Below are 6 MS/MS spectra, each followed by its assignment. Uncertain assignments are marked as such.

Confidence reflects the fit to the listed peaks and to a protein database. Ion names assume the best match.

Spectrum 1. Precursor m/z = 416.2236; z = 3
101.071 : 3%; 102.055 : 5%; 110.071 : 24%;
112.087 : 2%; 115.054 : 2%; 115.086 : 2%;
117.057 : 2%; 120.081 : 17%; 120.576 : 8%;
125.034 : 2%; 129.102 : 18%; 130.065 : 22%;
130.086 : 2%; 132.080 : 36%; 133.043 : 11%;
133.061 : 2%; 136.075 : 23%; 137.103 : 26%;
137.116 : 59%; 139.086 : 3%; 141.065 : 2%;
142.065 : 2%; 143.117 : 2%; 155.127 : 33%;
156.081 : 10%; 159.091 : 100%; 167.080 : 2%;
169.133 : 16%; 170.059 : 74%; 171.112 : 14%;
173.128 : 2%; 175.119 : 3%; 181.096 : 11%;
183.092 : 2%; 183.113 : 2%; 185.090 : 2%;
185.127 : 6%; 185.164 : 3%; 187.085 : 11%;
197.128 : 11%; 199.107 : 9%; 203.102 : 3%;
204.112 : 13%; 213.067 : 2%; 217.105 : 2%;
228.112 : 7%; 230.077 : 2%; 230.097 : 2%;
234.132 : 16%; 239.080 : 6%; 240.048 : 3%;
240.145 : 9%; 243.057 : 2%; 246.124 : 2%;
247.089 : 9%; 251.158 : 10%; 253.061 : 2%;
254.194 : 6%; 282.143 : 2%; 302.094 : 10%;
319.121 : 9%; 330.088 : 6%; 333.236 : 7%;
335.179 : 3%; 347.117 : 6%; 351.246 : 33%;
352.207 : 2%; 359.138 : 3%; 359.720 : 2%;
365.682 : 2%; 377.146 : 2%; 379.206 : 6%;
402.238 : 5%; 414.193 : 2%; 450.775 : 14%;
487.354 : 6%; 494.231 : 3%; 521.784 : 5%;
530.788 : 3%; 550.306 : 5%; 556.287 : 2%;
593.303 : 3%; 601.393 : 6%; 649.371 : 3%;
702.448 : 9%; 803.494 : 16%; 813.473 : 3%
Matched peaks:
* 155.13 = y1
* 254.19 = y2
* 351.25 = y3
* 487.35 = y4
* 601.39 = y5
* 702.45 = y6
* 803.49 = y7
* 450.78 = y8(2+)
* 530.79 = y9(2+)
* 347.12 = b2
* 137.12 = y1-H2O
* 333.24 = y3-H2O
* 521.78 = y9-H2O(2+)
* 319.12 = a2
* 352.21 = internal TNK(+8)
* 359.14 = internal C(cam)PT
* 414.19 = internal PTTN
* 550.31 = internal PTTNK(+8)
* 133.04 = imm(C(cam))
* 159.09 = imm(W)
Proposed peptides:
1. WC(cam)PTTNK(+8)PVK(+8) 0.99
PTMs: carbamidomethylation on C2, a heavy SILAC label on K7 and a heavy SILAC label on K10; Chemical formula: C43[13C]12H87N11[15N]4O15S; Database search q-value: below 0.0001; Neutral mass: 1245.649 Da

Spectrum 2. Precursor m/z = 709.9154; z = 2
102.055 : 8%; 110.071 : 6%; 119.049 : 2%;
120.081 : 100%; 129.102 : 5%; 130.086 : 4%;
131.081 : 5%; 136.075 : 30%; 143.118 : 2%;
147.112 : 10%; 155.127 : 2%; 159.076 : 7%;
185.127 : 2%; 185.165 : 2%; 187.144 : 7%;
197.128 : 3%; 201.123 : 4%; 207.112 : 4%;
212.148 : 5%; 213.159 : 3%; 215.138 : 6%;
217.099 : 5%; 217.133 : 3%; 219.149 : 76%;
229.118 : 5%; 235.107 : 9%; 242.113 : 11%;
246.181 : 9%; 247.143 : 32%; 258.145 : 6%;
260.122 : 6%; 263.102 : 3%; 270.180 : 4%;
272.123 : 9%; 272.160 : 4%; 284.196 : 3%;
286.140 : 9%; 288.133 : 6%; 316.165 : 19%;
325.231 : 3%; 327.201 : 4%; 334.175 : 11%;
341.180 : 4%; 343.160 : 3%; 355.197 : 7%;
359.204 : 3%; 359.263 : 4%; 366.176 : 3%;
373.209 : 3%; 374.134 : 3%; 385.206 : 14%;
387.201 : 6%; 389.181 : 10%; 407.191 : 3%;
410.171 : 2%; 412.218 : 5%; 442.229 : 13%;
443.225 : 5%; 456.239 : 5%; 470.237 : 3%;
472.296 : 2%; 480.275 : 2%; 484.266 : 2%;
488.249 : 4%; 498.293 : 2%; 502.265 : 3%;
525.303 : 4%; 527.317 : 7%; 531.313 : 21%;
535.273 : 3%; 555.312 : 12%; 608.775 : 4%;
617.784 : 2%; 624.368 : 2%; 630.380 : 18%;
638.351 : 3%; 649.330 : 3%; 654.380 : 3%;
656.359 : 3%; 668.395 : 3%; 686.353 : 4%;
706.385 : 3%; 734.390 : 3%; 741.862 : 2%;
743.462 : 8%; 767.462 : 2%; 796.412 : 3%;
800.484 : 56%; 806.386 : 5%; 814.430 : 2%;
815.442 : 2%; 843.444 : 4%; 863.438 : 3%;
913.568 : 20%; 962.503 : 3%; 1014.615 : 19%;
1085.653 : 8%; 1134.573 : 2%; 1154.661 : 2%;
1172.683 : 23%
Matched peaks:
* 147.11 = y1
* 246.18 = y2
* 359.26 = y3
* 531.31 = y4
* 630.38 = y5
* 743.46 = y6
* 800.48 = y7
* 913.57 = y8
* 1014.62 = y9
* 1085.65 = y10
* 1172.68 = y11
* 247.14 = b2
* 334.18 = b3
* 129.10 = y1-H2O
* 130.09 = y1-NH3
* 316.17 = b3-H2O
* 387.20 = b4-H2O
* 488.25 = b5-H2O
* 219.15 = a2
* 131.08 = internal SA-CO
* 159.08 = internal SA
* 185.17 = internal LV-CO
* 187.14 = internal TL-CO
* 197.13 = internal TL-H2O
* 207.11 = internal FS-CO
* 213.16 = internal LV
* 215.14 = internal TL
* 235.11 = internal FS
* 242.11 = internal SAT-H2O
* 258.15 = internal D(cam)I-CO
* 260.12 = internal SAT
* 270.18 = internal GLV
* 272.12 = internal VD(cam)
* 272.16 = internal TLG
* 284.20 = internal LGL
* 286.14 = internal D(cam)I
* 373.21 = internal SATL
* 385.21 = internal LVD(cam)
* 407.19 = internal FSAT
* 442.23 = internal GLVD(cam)
* 498.29 = internal LVD(cam)I
* 120.08 = imm(F)
Proposed peptides:
1. VFSATLGLVD(cam)IVK 0.90
PTMs: carbamidomethylation on D10; Chemical formula: C66H111N15O19; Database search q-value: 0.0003; Neutral mass: 1417.816 Da

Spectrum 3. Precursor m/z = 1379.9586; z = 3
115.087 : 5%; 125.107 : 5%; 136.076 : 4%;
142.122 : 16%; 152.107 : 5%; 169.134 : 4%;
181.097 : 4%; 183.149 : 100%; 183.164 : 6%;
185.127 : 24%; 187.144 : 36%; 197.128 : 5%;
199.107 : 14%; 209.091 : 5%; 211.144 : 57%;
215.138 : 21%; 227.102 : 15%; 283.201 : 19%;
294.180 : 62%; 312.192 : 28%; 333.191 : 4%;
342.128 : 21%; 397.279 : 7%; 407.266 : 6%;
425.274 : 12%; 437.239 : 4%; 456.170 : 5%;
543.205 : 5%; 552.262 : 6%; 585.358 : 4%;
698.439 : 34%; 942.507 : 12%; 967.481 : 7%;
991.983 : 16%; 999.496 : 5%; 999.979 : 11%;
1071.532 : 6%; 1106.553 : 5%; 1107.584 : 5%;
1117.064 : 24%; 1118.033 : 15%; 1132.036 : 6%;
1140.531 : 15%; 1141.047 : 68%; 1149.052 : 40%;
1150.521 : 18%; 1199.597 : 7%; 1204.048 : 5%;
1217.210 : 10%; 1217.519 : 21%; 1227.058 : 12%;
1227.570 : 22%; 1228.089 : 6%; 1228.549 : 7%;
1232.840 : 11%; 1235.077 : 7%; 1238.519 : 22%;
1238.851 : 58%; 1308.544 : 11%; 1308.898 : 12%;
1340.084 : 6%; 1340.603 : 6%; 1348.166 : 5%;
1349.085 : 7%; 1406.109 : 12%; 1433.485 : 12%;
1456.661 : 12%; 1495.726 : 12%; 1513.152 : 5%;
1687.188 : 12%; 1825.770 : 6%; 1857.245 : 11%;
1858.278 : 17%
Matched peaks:
* 185.13 = y1
* 585.36 = y5
* 698.44 = y6
* 942.51 = y8
* 1199.60 = y10
* 1141.05 = y19(2+)
* 1227.06 = y21(2+)
* 1406.11 = y24(2+)
* 215.14 = b2
* 312.19 = b3
* 425.27 = b4
* 967.48 = b9
* 1228.55 = b11
* 1132.04 = y19-H2O(2+)
* 1340.08 = y23-NH3(2+)
* 197.13 = b2-H2O
* 294.18 = b3-H2O
* 407.27 = b4-H2O
* 187.14 = a2
* 397.28 = a4
* 342.13 = internal PED
* 437.24 = internal PLPE
* 456.17 = internal PEDN
* 543.21 = internal PEDNS
* 552.26 = internal PLPED
* 1227.57 = y21(2+) 13C
Proposed peptides:
1. LTPLPEDNSM(ox)NVDQDGDPSDR(+10)MEVQEQEEDISSLIR(+10) 0.80
2. LTPLPEDNSMNVDQDGDPSDR(+10)M(ox)EVQEQEEDISSLIR(+10) 0.05
The site of the modification is ambiguous.
Neutral mass: 4136.854 Da

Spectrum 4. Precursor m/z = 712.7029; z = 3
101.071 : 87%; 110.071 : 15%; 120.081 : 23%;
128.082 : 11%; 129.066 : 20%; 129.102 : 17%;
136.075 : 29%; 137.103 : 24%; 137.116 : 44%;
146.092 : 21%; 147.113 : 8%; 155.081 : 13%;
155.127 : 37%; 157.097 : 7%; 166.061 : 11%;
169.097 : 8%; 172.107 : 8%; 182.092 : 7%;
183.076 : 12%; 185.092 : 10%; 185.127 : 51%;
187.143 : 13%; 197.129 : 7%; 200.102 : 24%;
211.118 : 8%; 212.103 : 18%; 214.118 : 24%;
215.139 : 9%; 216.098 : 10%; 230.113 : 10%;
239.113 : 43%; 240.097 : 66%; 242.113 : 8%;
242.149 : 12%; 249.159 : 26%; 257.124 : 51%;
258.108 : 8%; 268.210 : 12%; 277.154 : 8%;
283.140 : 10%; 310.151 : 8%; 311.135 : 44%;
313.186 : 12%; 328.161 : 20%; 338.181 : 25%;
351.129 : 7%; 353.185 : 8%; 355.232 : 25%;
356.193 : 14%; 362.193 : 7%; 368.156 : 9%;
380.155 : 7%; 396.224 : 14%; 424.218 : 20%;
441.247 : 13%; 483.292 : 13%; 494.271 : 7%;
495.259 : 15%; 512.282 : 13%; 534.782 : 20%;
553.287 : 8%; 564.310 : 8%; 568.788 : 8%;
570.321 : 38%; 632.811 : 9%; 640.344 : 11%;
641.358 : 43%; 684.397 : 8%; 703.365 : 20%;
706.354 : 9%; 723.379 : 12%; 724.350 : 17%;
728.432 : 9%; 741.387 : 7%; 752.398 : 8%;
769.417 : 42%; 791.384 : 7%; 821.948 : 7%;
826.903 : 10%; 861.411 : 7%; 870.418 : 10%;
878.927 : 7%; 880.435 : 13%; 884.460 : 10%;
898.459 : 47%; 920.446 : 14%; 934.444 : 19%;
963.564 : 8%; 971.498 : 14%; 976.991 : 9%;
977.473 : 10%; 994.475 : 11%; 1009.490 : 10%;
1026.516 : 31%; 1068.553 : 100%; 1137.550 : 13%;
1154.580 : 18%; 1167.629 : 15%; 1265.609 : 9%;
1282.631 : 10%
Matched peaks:
* 185.13 = y1
* 355.23 = y3
* 483.29 = y4
* 242.15 = y4(2+)
* 570.32 = y5
* 641.36 = y6
* 769.42 = y7
* 898.46 = y8
* 1026.52 = y9
* 1154.58 = y10
* 1282.63 = y11
* 200.10 = b2
* 328.16 = b3
* 441.25 = b4
* 512.28 = b5
* 640.34 = b6
* 741.39 = b7
* 277.15 = y5-NH3(2+)
* 752.40 = y7-NH3
* 1009.49 = y9-NH3
* 1137.55 = y10-NH3
* 568.79 = y10-H2O(2+)
* 1265.61 = y11-NH3
* 632.81 = y11-H2O(2+)
* 182.09 = b2-H2O
* 183.08 = b2-NH3
* 310.15 = b3-H2O
* 311.14 = b3-NH3
* 424.22 = b4-NH3
* 494.27 = b5-H2O
* 495.26 = b5-NH3
* 723.38 = b7-H2O
* 101.07 = a1
* 172.11 = a2
* 1068.55 = p(2+)
* 187.14 = internal TL-CO
* 197.13 = internal TL-H2O
* 212.10 = internal QT-H2O
* 215.14 = internal TL
* 216.10 = internal SQ
* 230.11 = internal QT
* 240.10 = internal QE-H2O
* 257.12 = internal QQ
* 258.11 = internal QE
* 313.19 = internal AQL
Proposed peptides:
1. QAQLAQTLQQQEQASQGLR(+10) 0.99
PTMs: a heavy SILAC label on R19; Chemical formula: C81[13C]6H148N26[15N]4O32; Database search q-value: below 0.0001; Neutral mass: 2135.087 Da

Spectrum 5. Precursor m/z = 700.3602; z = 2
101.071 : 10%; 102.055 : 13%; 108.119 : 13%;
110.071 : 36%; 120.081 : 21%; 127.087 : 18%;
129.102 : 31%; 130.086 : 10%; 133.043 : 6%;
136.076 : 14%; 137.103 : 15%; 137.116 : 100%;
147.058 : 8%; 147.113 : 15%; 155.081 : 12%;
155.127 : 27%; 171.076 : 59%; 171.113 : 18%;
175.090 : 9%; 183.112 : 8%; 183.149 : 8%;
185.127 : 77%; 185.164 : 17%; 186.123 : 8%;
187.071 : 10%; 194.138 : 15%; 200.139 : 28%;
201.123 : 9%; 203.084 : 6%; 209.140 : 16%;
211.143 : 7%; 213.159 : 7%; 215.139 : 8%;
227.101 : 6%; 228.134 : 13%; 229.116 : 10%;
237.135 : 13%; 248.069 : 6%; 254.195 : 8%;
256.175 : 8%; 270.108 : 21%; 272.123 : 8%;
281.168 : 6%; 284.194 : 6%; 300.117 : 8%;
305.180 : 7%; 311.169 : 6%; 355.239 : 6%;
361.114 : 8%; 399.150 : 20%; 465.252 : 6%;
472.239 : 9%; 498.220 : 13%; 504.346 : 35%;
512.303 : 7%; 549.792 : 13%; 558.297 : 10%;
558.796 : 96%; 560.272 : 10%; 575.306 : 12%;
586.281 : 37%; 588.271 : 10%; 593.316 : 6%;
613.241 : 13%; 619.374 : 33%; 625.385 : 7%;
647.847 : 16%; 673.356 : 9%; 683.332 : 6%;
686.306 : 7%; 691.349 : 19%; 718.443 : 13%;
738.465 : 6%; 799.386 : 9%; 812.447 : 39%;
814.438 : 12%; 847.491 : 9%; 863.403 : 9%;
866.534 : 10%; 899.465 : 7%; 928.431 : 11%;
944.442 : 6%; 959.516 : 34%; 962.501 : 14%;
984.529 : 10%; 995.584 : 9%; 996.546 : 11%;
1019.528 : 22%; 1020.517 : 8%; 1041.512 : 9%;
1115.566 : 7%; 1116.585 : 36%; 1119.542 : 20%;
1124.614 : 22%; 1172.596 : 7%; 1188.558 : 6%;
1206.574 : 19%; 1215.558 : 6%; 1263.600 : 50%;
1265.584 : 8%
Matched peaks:
* 185.13 = y1
* 472.24 = y4
* 586.28 = y5
* 812.45 = y7
* 959.52 = y8
* 1119.54 = y9
* 560.27 = y9(2+)
* 1206.57 = y10
* 1263.60 = y11
* 194.14 = b2
* 281.17 = b3
* 588.27 = b5
* 814.44 = b7
* 1188.56 = y10-H2O
* 683.33 = b6-H2O
* 691.35 = p-H2O(2+)
* 120.08 = imm(F)
* 133.04 = imm(C(cam))
Proposed peptides:
1. K(+8)GSC(cam)FLINTADR(+10) 0.99
PTMs: a heavy SILAC label on K1, carbamidomethylation on C4 and a heavy SILAC label on R12; Chemical formula: C46[13C]12H96N12[15N]6O19S; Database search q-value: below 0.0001; Neutral mass: 1398.706 Da

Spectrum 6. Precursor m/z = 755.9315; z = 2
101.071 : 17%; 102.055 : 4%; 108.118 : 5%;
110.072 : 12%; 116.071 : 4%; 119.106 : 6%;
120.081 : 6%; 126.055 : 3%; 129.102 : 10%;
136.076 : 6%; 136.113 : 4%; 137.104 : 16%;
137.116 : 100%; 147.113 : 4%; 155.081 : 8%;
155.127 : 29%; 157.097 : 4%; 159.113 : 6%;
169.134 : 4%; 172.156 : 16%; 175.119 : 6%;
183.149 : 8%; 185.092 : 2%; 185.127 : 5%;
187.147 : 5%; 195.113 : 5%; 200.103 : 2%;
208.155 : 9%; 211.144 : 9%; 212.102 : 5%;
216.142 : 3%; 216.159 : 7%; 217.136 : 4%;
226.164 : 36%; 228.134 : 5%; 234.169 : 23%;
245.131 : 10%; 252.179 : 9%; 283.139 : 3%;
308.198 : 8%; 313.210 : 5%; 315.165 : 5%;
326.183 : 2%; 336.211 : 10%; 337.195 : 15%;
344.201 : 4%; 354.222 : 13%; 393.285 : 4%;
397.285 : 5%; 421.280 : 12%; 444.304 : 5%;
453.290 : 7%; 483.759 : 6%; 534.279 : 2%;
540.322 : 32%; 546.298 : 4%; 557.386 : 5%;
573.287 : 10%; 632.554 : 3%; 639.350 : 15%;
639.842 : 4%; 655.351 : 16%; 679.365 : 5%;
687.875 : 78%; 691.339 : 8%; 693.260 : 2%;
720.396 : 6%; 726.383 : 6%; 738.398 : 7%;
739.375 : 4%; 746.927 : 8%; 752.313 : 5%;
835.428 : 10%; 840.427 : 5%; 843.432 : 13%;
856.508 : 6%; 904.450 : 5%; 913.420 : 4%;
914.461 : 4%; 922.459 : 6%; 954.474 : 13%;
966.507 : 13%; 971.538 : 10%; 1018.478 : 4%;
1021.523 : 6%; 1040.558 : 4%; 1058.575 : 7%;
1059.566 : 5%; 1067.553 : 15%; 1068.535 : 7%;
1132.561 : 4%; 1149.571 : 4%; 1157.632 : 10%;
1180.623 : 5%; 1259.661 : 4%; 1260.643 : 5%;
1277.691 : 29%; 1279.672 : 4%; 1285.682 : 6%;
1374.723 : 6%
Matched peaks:
* 155.13 = y1
* 226.16 = y2
* 354.22 = y3
* 453.29 = y4
* 540.32 = y5
* 655.35 = y6
* 726.38 = y7
* 840.43 = y8
* 954.47 = y9
* 1067.55 = y10
* 534.28 = y10(2+)
* 1180.62 = y11
* 1277.69 = y12
* 639.35 = y12(2+)
* 1374.72 = y13
* 687.88 = y13(2+)
* 234.17 = b2
* 444.30 = b4
* 557.39 = b5
* 856.51 = b8
* 971.54 = b9
* 1058.58 = b10
* 1157.63 = b11
* 1285.68 = b12
* 137.12 = y1-H2O
* 208.16 = y2-H2O
* 336.21 = y3-H2O
* 337.20 = y3-NH3
* 1259.66 = y12-H2O
* 679.37 = y13-NH3(2+)
* 216.16 = b2-H2O
* 313.21 = b3-H2O
* 1040.56 = b10-H2O
* 746.93 = p-H2O(2+)
* 183.15 = internal PL-CO
* 195.11 = internal PP
* 200.10 = internal QA
* 211.14 = internal PL
* 228.13 = internal LN
* 308.20 = internal PPL
* 315.17 = internal SVQ
* 421.28 = internal PPLL
* 101.07 = imm(Q)
Proposed peptides:
1. K(+8)PPLLNNADSVQAK(+8) 0.99
PTMs: a heavy SILAC label on K1 and a heavy SILAC label on K14; Chemical formula: C53[13C]12H111N15[15N]4O21; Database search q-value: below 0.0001; Neutral mass: 1509.848 Da

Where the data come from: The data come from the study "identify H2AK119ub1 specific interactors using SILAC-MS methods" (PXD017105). The sample was taken from Homo sapiens. The digest was prepared with trypsin. Fragmentation by HCD; spectra measured on Q Exactive.